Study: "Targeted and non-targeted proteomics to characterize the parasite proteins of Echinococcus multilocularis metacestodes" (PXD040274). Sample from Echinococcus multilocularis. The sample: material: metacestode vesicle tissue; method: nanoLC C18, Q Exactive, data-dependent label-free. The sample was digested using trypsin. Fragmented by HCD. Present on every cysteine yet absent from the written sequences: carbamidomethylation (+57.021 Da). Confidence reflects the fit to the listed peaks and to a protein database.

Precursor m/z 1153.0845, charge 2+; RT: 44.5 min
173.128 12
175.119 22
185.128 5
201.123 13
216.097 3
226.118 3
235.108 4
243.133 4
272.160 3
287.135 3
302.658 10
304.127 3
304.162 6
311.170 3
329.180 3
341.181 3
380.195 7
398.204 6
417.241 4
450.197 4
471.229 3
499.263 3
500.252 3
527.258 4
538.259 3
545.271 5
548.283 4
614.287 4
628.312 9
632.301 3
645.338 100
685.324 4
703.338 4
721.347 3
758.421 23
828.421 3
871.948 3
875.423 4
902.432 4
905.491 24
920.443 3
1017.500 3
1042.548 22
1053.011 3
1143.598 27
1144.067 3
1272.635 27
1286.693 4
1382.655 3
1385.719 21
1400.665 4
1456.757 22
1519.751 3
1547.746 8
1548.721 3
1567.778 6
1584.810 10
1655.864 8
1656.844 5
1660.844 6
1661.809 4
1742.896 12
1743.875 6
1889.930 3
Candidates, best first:
1. SLAGSFSAQALETHFIPMIER | 0.99
Chemical formula: C103H161N27O31S
Share of listed intensity explained: 86%
Bond coverage: 19 of 20
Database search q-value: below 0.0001
Species: Echinococcus multilocularis
Order not fixed by the main ion series: S1-L2
Annotation: 175.119: y1; 304.162: y2; 417.241: y3; 548.283: y4; 645.338: y5; 758.421: y6; 905.491: y7; 1042.548: y8; 1143.598: y9; 1272.635: y10; 1385.719: y11; 1456.757: y12; 1584.810: y13; 1655.864: y14; 828.421: y14 2+; 1742.896: y15; 871.948: y15 2+; 1889.930: y16; 1017.500: y18 2+; 1053.011: y19 2+; 201.123: b2; 272.160: b3; 329.180: b4; 721.347: b8; 920.443: b10; 1400.665: b14; 1547.746: b15; 1660.844: b16; 287.135: y2-NH3; 628.312: y5-NH3; 1567.778: y13-NH3; 311.170: b4-H2O; 398.204: b5-H2O; 545.271: b6-H2O; 632.301: b7-H2O; 703.338: b8-H2O; 902.432: b10-H2O; 1382.655: b14-H2O; 173.128: a2; 1519.751: a15; 1144.067: p-H2O 2+; 185.128: internal LA; 216.097: internal AGS; 235.108: internal SF; 243.133: internal LE; 471.229: internal PMIE; 499.263: internal THFI